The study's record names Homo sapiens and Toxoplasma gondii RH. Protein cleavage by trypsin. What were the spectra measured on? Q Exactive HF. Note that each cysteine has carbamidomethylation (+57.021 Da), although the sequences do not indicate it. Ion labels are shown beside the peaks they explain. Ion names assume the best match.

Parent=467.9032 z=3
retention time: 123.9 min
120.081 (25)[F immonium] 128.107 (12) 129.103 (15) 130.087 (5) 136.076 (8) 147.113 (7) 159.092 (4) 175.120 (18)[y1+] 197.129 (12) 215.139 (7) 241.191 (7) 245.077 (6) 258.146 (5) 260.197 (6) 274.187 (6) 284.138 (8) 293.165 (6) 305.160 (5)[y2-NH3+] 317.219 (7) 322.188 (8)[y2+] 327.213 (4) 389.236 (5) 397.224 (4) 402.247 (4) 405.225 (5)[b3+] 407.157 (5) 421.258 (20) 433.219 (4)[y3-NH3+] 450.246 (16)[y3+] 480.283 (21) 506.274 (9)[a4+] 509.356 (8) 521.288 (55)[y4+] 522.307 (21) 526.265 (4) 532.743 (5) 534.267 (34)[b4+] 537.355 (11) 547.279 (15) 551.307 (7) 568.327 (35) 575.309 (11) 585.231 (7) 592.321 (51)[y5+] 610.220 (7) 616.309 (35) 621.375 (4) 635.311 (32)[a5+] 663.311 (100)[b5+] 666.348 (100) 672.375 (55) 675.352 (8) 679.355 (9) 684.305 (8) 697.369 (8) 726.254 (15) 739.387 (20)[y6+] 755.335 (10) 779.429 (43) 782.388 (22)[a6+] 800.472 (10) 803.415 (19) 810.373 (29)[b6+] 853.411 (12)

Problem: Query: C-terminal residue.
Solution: R (arginine).

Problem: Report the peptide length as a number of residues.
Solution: Residue count: 11.

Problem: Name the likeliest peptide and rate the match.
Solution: RTFEEFAAQFR, probability 99%

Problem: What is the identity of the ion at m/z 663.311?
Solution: At m/z 663.311 the ion is b5+, which denotes the first 5 residues (RTFEE), charge 1+.